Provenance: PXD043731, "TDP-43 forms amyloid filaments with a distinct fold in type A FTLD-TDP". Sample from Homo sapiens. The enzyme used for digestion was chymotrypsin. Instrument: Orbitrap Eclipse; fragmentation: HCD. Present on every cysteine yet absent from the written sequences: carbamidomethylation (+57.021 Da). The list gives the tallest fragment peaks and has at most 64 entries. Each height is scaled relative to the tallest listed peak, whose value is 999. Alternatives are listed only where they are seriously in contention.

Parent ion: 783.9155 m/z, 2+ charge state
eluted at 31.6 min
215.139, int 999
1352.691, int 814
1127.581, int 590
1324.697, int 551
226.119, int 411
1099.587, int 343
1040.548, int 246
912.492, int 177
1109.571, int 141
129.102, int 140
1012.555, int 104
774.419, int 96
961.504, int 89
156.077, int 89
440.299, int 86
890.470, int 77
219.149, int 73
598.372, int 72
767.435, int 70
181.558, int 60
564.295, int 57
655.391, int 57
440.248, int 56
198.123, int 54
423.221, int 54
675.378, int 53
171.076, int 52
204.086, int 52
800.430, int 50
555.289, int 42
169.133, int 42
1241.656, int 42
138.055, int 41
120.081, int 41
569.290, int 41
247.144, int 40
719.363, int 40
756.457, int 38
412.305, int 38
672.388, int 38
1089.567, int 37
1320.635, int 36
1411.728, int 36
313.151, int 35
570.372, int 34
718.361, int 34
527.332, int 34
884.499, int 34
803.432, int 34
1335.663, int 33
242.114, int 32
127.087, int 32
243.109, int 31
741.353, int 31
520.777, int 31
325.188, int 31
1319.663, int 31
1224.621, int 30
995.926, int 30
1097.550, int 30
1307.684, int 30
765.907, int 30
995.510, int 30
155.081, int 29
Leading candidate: ARIVSAGEQQSPQPV [99%]
PTMs: none; Chemical formula: C66H111N21O23; Calculated monoisotopic mass: 1565.8162 Da; Precursor mass error: +0.2 ppm; Intensity explained: 74%; Backbone bonds with an ion: 9 of 14; Protein match: Lethal(2) giant larvae protein homolog 1 (LLGL1, Q15334); Location: 410-424; Protein's organism: Homo sapiens; Neutral mass: 1565.816 Da; Order not shown by the fragments: A1-V4, E8-Q9, P14-V15
Peak identities:
mz,ion
215.139,y2 +PV
440.248,y4 +PQ
440.299,b4
527.332,b5 +S
598.372,b6 +A
655.391,b7 +G
912.492,b9 +EQ
1040.548,b10 +Q
520.777,b10^2
1127.581,b11 +S
564.295,b11^2
1224.621,b12 +P
1352.691,b13 +Q
325.188,y3-18
423.221,y4-17
1109.571,b11-18
555.289,b11-18^2
1335.663,b13-17
412.305,a4
570.372,a6
884.499,a9
1012.555,a10
1099.587,a11
1324.697,a13
198.123,int. PQ-28
226.119,int. PQ
313.151,int. QSP